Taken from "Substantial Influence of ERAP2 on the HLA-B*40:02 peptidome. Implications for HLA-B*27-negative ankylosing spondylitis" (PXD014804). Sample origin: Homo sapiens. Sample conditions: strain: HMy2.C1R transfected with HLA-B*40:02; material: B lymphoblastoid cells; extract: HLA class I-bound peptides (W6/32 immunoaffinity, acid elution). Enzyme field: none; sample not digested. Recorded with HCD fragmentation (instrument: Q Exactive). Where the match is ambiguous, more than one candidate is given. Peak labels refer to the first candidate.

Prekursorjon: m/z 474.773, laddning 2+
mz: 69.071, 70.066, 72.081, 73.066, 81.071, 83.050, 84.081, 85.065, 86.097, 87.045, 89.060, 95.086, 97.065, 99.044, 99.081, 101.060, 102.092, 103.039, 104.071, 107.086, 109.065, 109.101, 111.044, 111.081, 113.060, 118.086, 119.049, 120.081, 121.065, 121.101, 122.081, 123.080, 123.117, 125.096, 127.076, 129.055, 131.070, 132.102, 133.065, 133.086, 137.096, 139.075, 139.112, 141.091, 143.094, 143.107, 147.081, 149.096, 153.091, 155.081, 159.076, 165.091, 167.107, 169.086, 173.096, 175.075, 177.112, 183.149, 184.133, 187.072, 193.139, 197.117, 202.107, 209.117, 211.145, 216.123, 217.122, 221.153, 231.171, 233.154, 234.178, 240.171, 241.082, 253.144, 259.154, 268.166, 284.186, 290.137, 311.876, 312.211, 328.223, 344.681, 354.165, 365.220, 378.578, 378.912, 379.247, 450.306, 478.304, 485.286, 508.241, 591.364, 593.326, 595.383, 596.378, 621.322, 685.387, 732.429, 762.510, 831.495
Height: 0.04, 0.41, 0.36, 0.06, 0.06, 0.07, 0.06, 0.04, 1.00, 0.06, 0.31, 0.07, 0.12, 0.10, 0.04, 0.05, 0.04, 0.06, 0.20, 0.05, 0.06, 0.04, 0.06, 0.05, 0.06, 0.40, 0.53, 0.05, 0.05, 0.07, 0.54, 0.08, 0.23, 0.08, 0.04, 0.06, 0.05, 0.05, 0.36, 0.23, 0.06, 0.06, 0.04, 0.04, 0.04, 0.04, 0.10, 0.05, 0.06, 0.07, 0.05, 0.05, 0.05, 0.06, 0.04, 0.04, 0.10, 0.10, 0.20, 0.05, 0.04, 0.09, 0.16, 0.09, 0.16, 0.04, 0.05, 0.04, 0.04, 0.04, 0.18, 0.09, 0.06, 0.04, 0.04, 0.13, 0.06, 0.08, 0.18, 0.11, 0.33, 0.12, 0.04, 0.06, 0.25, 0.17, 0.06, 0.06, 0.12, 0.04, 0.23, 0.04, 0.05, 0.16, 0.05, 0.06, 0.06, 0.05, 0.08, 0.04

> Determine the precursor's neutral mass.
M = (m/z − 1.00728) × 2 = 947.531 Da.

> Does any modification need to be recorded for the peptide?
Yes, it has cyclisation to pyroglutamate on the N-terminus.

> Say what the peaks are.
118.086 (y1 +V), 231.171 (y2 +L), 328.223 (y3 +P), 595.383 (y6 +PGL), 241.082 (b2 +(-17.03)-QE), 354.165 (b3 +L), 508.241 (b5 +PG), 621.322 (b6 +L), 593.326 (a6), 268.166 (LPG internal), 365.220 (PGLP internal), 478.304 (PGLPL internal), 70.066 (imm P), 72.081 (imm V), 86.097 (imm L/I)

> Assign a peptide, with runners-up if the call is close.
- (-17.03)-QELPGLPLV: 99%

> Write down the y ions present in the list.
y1, y2, y3 and y6.

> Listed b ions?
b2, b3, b5 and b6.

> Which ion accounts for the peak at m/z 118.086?
The peak at m/z 118.086 comes from y1, that is, the last residue (V), charge 1+.

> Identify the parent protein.
Protein SON (SON, P18583), residues 477 to 485.